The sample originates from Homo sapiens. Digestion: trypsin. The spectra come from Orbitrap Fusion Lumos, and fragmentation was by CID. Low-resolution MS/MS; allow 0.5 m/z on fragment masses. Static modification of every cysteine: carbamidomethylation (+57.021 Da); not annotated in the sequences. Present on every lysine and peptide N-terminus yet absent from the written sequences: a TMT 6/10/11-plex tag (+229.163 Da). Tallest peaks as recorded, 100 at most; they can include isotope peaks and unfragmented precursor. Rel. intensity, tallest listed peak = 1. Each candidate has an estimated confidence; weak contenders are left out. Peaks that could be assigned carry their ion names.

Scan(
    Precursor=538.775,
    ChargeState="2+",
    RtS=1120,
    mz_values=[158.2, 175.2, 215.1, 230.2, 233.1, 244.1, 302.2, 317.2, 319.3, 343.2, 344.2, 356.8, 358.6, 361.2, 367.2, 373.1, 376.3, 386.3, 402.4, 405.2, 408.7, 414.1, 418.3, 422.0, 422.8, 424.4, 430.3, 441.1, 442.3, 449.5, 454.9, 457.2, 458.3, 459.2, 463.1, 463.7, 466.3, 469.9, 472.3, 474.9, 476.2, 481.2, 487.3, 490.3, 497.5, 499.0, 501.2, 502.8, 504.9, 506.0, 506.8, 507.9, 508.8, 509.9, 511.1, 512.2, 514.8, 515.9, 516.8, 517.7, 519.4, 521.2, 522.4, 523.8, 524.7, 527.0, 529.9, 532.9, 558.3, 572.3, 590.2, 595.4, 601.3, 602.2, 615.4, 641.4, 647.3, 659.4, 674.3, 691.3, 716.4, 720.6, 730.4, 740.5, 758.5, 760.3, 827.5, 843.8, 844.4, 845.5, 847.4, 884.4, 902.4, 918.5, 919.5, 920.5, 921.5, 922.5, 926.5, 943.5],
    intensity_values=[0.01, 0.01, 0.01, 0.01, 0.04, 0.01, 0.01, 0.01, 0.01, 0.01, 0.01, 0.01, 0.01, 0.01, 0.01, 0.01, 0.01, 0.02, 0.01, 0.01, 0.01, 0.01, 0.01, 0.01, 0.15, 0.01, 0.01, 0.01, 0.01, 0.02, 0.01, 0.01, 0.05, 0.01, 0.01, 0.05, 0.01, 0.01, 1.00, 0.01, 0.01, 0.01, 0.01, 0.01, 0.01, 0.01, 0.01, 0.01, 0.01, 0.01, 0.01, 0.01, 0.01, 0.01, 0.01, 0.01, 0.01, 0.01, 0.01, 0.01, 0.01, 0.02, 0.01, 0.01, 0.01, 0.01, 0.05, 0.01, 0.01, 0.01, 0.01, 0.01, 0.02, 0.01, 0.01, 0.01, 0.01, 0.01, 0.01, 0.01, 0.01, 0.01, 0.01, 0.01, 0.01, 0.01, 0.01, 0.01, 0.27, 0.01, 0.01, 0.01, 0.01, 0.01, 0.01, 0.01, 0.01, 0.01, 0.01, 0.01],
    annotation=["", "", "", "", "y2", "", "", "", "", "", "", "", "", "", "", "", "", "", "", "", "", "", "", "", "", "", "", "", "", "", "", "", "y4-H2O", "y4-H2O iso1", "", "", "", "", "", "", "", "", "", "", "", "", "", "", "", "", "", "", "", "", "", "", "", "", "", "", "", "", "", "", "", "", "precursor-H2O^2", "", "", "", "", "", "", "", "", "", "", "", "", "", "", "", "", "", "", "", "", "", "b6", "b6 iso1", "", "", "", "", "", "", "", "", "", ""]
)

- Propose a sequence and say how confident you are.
  GVTNDQVD (0.99)

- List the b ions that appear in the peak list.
  b6.

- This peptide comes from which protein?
  RNA 3'-terminal phosphate cyclase-like protein (RCL1, Q9Y2P8), residues 119 to 126.

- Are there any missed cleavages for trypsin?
  No site was missed.

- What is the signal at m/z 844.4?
  The peak at m/z 844.4 comes from b6, that is, the first 6 residues (GVTNDQ), charge 1+.